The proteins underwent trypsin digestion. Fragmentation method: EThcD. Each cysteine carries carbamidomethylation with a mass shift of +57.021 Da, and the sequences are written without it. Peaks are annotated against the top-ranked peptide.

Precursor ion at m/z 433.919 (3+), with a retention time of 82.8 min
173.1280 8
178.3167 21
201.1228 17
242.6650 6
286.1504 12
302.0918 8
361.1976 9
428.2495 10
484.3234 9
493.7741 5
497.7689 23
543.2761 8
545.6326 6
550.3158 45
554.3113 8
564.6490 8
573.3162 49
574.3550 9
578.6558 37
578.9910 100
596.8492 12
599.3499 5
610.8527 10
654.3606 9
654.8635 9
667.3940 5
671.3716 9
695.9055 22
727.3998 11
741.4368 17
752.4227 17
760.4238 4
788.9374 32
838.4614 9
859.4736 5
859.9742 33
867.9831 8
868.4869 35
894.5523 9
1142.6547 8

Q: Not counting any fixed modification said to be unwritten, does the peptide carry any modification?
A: No reportable modification.

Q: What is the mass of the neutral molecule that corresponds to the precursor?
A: In daltons, 1298.735, from (m/z − 1.00728) × 3.

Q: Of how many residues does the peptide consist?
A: 11 residues in total.

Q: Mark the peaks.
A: 361.1976 -> y2 | 493.7741 -> y8++ | 550.3158 -> y9++ | 727.3998 -> z6 | 428.2495 -> z7++ | 201.1228 -> b2 | 574.3550 -> c5 | 1142.6547 -> c10 | 554.3113 -> b10-H2O++ | 741.4368 -> c7-H | 173.1280 -> a2

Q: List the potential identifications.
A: {"SLLDKAPLTWR": "almost certain, 99%"}

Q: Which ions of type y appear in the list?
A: y2, y8 and y9.

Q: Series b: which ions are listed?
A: b2.